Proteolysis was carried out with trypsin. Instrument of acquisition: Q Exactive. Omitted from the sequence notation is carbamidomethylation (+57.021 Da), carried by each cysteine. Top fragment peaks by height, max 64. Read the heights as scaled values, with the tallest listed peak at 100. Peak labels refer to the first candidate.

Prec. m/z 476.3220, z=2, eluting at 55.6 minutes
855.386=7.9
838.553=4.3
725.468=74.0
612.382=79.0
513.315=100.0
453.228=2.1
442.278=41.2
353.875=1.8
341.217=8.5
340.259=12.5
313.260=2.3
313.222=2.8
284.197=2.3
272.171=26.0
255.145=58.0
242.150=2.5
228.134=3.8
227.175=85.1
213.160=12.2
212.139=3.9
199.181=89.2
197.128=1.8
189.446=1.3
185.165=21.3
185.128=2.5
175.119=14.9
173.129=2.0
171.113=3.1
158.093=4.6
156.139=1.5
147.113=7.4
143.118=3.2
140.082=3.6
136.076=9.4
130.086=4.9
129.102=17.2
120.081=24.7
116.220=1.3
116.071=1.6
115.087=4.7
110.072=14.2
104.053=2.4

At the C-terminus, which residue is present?
Arginine, written R.

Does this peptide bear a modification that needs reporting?
No, nothing to report.

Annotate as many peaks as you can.
175.12 [y(1)] | 272.17 [y(2)] | 442.28 [y(4)] | 513.32 [y(5)] | 612.38 [y(6)] | 725.47 [y(7)] | 838.55 [y(8)] | 227.18 [b(2)] | 340.26 [b(3)] | 158.09 [y(1)-NH3] | 255.15 [y(2)-NH3] | 199.18 [a(2)] | 143.12 [int. VA-CO] | 171.11 [int. VA] | 185.17 [int. LV-CO] | 213.16 [int. LV] | 228.13 [int. VAG] | 242.15 [int. AGI] | 284.20 [int. LVA] | 341.22 [int. LVAG]

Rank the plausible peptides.
LLLVAGIPR
P(correct): 99%

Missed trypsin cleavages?
Zero.